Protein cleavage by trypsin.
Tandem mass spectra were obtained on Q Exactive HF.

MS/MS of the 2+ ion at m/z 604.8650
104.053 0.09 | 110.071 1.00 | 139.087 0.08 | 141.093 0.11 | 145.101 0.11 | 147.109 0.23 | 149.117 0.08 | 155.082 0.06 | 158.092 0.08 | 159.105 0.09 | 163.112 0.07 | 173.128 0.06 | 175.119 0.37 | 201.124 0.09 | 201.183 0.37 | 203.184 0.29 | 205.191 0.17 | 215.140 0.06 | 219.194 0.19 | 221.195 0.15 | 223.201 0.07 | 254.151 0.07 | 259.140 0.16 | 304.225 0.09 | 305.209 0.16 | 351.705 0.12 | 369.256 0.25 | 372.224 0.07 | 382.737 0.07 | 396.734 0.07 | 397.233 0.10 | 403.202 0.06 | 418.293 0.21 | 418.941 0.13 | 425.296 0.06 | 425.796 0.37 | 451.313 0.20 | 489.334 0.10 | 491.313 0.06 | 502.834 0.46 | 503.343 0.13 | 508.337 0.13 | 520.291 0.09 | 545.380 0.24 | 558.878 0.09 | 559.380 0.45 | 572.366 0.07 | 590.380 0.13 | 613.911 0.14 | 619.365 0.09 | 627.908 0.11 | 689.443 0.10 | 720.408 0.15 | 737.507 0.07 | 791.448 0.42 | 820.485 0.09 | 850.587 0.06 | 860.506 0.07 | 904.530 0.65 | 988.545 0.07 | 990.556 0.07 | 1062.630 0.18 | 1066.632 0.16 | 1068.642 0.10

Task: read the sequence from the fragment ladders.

The precursor ion at m/z 604.8650 carries charge 2+, so its neutral mass is 1207.715 Da.

y ladder, starting at 19.018 for water plus a proton, read from the C-terminus:
y1 175.119: +156.101 = R
y 520.291: +345.172 = a gap, left open
y 619.365: +99.074 = V
y 720.408: +101.043 = T
y 791.448: +71.040 = A
MH+ exceeds the last y ion by 417.27, corresponding to L/I with the terminal +304.21

Start at 1.007 (a proton) and follow the b series from the N-terminus:
b1 418.293: +417.286 = L/I with the terminal +304.21
b2 489.334: +71.041 = A
b3 590.380: +101.046 = T
b4 689.443: +99.063 = V
b5 820.485: +131.042 = M
Taking water and the last b ion from MH+ leaves 370.23 = a gap, left open

The complement of y 175.119 lies 214.13 from b 820.485: a gap, perhaps L/I + T

These singly charged ions give only part of the sequence: (itraq8)-LATVM[214.13]R. Leu and Ile weigh the same, so both are written L.

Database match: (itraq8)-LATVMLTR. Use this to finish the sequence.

214.13 Da is LT, whose residues add up to 214.132.
The whole peptide comes to 1207.727 Da, against 1207.715 measured.

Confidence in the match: confident
Peak labels:
  175.119 y1
  520.291 y4
  619.365 y5
  720.408 y6
  791.448 y7
  418.293 b1
  489.334 b2
  590.380 b3
  689.443 b4
  820.485 b5
  158.092 y1-NH3
  259.140 y2-NH3
  372.224 y3-NH3
  351.705 y6-H2O 2+
  572.366 b3-H2O
  403.202 int. ATVM
  104.053 immonium M